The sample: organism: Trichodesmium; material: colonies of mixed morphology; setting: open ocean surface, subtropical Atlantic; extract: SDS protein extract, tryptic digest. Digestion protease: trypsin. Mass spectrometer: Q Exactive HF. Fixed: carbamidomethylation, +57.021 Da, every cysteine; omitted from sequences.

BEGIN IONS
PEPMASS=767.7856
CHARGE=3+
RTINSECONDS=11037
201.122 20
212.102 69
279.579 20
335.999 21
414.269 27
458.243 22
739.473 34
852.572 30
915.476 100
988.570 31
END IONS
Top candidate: AKIEALLLPLPNLPSESTPIGK
Probability: 30%
Runners-up: AKIEALLLPLPNLPSESTPLGK [30%]
Observed mass: 2300.335 Da
Peak identities (best match):
414.269,y4
915.476,y9
458.243,y9++
739.473,b7
852.572,b8
212.102,int(PN)